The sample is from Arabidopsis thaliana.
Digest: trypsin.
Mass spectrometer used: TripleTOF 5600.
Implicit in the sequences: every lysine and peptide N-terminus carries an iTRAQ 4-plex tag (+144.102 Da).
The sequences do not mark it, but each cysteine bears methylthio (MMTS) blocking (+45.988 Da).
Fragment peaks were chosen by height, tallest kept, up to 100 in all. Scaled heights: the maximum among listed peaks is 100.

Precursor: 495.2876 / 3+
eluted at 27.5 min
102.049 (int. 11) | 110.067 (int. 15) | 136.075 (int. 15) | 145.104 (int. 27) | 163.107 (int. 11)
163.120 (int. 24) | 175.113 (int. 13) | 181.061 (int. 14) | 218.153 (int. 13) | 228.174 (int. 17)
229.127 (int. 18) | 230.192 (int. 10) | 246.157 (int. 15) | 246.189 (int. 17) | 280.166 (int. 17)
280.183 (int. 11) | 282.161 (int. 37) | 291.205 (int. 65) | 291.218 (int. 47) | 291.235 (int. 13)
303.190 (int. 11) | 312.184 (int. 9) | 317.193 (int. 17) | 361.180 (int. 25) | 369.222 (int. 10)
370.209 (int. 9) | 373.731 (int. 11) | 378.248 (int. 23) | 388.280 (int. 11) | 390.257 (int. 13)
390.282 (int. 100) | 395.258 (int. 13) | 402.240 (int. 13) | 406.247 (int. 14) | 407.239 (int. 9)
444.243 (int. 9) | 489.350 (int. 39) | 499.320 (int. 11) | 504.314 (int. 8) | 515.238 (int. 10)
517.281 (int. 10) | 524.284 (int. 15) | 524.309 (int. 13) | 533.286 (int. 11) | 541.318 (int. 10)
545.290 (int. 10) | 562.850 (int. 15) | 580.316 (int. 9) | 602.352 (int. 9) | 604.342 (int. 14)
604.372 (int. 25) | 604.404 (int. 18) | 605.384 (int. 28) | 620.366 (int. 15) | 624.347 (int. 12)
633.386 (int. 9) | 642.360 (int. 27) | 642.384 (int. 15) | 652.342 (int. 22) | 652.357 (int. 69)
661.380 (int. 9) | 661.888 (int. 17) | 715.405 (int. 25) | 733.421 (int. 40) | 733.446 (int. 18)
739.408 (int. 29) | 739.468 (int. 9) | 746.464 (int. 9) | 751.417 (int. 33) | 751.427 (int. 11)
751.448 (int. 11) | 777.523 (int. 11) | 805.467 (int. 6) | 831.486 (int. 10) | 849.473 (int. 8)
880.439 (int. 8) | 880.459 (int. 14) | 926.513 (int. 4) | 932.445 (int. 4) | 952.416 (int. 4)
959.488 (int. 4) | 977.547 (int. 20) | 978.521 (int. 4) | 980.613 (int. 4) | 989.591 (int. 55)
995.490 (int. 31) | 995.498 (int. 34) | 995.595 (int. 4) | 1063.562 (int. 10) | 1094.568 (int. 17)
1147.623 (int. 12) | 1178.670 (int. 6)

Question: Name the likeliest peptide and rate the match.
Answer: HIEQVEDVVK - 99%

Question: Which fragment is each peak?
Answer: 291.218 (y1); 390.282 (y2); 395.258 (b2); 489.350 (y3); 545.290 (y8 2+); 604.372 (y4); 652.357 (b4); 715.405 (y5-H2O); 733.421 (y5); 751.427 (b5); 880.459 (b6); 995.490 (b7); 1094.568 (b8)

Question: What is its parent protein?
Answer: TPR12 (At1g78120, A0A178W863), residues 261 to 270; number of other genes with the same peptide: 3.

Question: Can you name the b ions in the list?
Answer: b2, b4, b5, b6, b7 and b8.

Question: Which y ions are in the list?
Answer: y1, y2, y3, y4, y5 and y8.

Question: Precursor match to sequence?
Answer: Theoretical m/z = 495.2835, thus error = +8.3 ppm.